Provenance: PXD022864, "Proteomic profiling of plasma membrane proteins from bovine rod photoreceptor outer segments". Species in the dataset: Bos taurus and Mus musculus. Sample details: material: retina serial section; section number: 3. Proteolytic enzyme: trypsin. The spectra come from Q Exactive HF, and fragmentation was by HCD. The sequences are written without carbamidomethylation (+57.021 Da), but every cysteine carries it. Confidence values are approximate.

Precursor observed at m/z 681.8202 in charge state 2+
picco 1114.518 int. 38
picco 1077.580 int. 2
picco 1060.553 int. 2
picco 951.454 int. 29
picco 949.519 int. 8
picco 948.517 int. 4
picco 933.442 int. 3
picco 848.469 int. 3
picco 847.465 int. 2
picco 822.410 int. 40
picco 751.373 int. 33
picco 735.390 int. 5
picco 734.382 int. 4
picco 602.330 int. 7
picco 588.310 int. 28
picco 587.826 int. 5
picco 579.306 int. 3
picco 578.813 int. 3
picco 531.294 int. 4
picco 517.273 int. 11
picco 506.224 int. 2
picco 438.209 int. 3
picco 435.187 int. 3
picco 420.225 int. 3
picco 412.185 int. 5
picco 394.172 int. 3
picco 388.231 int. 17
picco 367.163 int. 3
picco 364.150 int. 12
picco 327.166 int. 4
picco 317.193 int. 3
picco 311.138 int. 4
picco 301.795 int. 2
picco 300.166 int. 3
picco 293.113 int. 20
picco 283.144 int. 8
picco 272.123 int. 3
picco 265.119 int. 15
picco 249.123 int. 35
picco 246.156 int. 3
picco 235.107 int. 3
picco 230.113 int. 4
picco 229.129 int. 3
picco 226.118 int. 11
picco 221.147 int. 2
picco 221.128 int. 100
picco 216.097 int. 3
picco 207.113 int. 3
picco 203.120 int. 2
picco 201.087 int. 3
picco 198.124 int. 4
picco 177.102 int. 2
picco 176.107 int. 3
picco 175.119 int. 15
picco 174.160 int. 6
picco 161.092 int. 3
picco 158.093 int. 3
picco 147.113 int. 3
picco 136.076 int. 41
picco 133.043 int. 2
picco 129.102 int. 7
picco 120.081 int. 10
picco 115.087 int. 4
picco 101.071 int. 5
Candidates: {"TFYEAYAEAAAR": "99%"}
Mods: none; Calculated mass: 1361.6252 Da; Source protein: Retinal guanylyl cyclase 2 (Gucy2f, Q5SDA5); Taxon: Mus musculus
Marked peaks:
- a2, 221.128
- Y immonium, 136.076
- y8, 822.410
- y10, 1114.518
- b2, 249.123
- y7, 751.373
- y9, 951.454
- y6, 588.310
- internal YE, 293.113
- y4, 388.231
- internal YE-CO, 265.119
- y1, 175.119
- internal YEA, 364.150
- y5, 517.273
- F immonium, 120.081
- internal FY-CO, 283.144
- b3, 412.185
- internal FY, 311.138
- y9-H2O, 933.442
- internal AY, 235.107
- y2, 246.156
- y3, 317.193
- internal AY-CO, 207.113
- b3-H2O, 394.172
- y2-NH3, 229.129
- internal EAYA, 435.187
- internal AEA, 272.123
- internal EA, 201.087
- y1-NH3, 158.093
- y3-NH3, 300.166